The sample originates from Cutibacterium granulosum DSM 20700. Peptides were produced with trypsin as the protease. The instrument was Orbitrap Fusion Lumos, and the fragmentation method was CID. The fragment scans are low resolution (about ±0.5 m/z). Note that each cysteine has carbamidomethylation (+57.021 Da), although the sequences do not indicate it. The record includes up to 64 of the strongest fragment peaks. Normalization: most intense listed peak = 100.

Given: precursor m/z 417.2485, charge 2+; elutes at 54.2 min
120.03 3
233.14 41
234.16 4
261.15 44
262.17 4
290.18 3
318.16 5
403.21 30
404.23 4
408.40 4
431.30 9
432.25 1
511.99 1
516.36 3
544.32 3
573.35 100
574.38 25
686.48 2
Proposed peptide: FLGILDR
Assignment confidence: 99%
Formula: C39H64N10O10
Intensity explained: 94%
Precursor neutral mass: 832.482 Da
Residues whose order the peaks leave open: D6-R7
Marked peaks: 233.14 is a2, 261.15 is b2, 318.16 is b3, 403.21 is y3, 404.23 is y3 isotope, 408.40 is precursor-H2O^2+, 431.30 is b4, 432.25 is b4 isotope, 544.32 is b5, 573.35 is y5, 574.38 is y5 isotope, 686.48 is y6